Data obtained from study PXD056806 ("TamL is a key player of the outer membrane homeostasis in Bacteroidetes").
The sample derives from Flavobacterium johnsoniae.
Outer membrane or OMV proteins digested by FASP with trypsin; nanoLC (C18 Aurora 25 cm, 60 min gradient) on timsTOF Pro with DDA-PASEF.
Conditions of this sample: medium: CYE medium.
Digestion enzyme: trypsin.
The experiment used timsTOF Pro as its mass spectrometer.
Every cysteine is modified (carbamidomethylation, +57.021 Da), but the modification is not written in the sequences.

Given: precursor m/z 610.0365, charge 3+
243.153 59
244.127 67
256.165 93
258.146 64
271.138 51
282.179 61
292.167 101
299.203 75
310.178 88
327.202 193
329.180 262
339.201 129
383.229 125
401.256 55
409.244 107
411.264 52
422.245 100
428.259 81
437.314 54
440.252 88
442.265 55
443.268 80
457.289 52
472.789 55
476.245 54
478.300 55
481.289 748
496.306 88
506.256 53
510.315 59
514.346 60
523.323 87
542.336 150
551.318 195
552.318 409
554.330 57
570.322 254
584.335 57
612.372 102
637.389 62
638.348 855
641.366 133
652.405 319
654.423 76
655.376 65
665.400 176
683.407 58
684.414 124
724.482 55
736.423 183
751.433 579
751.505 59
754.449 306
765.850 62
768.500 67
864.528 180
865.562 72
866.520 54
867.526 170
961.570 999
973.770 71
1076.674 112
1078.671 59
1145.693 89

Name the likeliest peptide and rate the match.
{"AAAIVGSLALPLLSAAVYK": "99%"}

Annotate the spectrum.
y9: 961.57
y6: 638.35
y9++: 481.29
y7: 751.43
b7-H2O: 552.32
b9: 754.45
internal-GSLA: 329.18
b7: 570.32
y5: 551.32
b4: 327.20
y8: 864.53
b8-H2O: 665.40
b10: 867.53
y3: 409.24
y2-H2O: 292.17
internal-AAI: 256.17
y11: 1145.69
y2: 310.18
internal-VGS: 244.13
internal-GSL: 258.15
internal-ALP: 282.18
b8: 683.41
internal-LPLL: 437.31

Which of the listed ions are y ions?
y2, y3, y5, y6, y7, y8, y9 and y11.

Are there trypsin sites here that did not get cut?
None.